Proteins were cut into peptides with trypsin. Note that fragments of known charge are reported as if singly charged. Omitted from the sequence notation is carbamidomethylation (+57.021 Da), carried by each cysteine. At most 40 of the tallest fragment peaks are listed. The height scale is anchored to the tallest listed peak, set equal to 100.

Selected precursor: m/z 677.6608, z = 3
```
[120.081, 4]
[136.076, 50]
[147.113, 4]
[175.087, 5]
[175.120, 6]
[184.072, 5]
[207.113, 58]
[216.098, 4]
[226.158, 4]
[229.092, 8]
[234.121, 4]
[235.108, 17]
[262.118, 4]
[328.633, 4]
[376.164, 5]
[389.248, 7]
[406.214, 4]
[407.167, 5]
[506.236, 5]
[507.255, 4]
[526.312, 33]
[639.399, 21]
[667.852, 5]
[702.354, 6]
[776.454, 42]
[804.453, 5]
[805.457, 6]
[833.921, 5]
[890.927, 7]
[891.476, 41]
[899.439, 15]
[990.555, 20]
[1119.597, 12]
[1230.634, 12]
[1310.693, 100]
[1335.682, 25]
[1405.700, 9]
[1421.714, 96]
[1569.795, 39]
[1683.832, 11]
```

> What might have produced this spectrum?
{"AYNNFSSQEVDHLHTLR": "99%"}

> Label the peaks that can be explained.
120.081 (F immonium); 136.076 (Y immonium); 175.120 (y1); 207.113 (a2); 216.098 (int(SQ)); 229.092 (int(NN)); 235.108 (b2); 262.118 (int(NF)); 376.164 (int(NNF)); 389.248 (y3); 526.312 (y4); 639.399 (y5); 667.852 (y11^2); 702.354 (y12-H2O^2); 776.454 (y6); 891.476 (y7); 990.555 (y8); 1119.597 (y9); 1230.634 (y10-NH3); 1421.714 (y12)

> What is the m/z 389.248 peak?
The peak at m/z 389.248 belongs to y3, i.e. the last 3 residues (TLR), charge 1+.

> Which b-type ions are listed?
b2.

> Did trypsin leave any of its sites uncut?
None present.